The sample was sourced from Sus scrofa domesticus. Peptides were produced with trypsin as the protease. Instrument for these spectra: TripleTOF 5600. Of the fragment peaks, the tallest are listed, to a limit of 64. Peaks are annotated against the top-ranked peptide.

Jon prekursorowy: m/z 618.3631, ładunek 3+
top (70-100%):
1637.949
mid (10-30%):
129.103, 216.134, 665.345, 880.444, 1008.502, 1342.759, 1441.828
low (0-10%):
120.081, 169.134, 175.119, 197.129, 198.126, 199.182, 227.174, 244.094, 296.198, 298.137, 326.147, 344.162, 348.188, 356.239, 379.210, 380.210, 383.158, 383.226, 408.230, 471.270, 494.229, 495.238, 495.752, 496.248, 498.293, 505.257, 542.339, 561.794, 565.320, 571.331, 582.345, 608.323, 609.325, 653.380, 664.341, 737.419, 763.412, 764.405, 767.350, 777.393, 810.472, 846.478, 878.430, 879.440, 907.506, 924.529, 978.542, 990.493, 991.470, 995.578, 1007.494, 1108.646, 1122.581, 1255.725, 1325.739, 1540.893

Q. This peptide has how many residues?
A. 18 amino acid residues.

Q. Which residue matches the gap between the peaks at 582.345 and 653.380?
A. Spacing 71.035 -> alanine (A), residue mass 71.037.

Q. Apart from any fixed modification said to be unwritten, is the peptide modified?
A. None to report.

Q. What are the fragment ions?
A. 175.12 (y1 +R) | 582.35 (y5) | 653.38 (y6 +A) | 924.53 (y9 +GLT) | 995.58 (y10 +A) | 498.29 (y10 2+) | 1108.65 (y11 +I) | 1255.73 (y12 +F) | 1342.76 (y13 +S) | 1441.83 (y14 +V) | 1540.89 (y15 +V) | 1637.95 (y16 +P) | 216.13 (b2 +SK) | 565.32 (y5-NH3) | 907.51 (y9-NH3) | 978.54 (y10-NH3) | 1325.74 (y13-NH3) | 810.47 (y16-H2O 2+) | 198.13 (b2-H2O) | 169.13 (internal-PV-CO) | 197.13 (internal-PV) | 296.20 (internal-PVV) | 348.19 (internal-SFI) | 383.23 (internal-PVVS) | 120.08 (immonium F)

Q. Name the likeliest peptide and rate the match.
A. SKPVVSFIAGLTAPPGRR [very strong, 99%]

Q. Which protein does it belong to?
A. Succinate--CoA ligase [ADP/GDP-forming] subunit alpha, mitochondrial (SUCLG1, O19069), residues 279 to 296.